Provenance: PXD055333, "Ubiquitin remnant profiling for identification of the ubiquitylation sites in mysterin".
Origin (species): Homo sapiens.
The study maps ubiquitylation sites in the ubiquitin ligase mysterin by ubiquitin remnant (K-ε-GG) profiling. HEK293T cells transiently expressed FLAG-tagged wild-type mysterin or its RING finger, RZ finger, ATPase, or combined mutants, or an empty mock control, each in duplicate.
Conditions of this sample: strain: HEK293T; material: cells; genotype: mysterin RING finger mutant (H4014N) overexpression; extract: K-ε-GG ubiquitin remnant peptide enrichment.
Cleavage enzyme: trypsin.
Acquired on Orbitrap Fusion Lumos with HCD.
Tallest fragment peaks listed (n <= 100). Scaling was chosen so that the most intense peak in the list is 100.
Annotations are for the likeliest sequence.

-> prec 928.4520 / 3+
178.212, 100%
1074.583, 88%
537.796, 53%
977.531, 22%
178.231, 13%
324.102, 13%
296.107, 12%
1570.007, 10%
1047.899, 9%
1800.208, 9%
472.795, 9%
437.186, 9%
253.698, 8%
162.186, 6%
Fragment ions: {"y8": 977.531, "y9 +P": 1074.583, "y9(2+)": 537.796, "b2 +C(+57.02)Y": 324.102, "b3 +L": 437.186, "a2": 296.107}
Best match: C(+57.02)YLEQK(+114.04)TVC(+57.02)GENLPPLTYDQLK
Estimated confidence: 60%
Observed mass: 2782.334 Da